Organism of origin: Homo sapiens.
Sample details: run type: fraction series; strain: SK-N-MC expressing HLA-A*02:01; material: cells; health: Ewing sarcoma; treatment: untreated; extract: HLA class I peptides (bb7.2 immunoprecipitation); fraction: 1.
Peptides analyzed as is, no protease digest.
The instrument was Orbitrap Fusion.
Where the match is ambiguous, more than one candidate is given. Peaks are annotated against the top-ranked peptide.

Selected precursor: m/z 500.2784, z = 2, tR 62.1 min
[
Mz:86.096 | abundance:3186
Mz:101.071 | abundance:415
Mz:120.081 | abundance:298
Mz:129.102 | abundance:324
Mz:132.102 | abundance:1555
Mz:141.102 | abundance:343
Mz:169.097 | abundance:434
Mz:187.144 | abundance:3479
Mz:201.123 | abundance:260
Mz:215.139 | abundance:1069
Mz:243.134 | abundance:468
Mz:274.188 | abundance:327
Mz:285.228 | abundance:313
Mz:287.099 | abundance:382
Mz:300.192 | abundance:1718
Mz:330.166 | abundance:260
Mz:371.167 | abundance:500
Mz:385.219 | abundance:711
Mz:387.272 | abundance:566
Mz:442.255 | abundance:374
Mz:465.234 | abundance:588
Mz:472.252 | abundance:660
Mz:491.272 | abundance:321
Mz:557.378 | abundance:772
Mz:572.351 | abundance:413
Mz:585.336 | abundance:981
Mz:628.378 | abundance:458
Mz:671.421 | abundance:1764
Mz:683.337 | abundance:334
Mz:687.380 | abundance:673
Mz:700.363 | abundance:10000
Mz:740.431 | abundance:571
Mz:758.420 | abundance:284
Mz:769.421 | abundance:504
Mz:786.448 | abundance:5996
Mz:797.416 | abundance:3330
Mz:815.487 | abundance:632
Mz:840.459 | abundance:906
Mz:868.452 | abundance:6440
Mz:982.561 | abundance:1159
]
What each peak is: {"132.10": "y1", "300.19": "y3", "385.22": "b3", "472.25": "b4", "585.34": "b5", "700.36": "b6", "797.42": "b7", "868.45": "b8", "683.34": "b6-17", "769.42": "a7", "840.46": "a8", "491.27": "prec-18(2+)", "141.10": "internal PA-28", "169.10": "internal PA", "201.12": "internal SI", "86.10": "imm L/I"}
Best hit: RLDSIDPAL
Est. probability: 99%
Mods: none; Monoisotopic mass: 998.5397 Da; Precursor error: +2.6 ppm; Neutral mass: 998.542 Da; Stretches of unproven order: R1-D3
Looks chimeric with: TLDNGIIRV/2 at m/z 500.79, with b2 215.14, y2 274.19, b3 330.17, y3 387.27, y5 557.38, y6 671.42, y7 786.45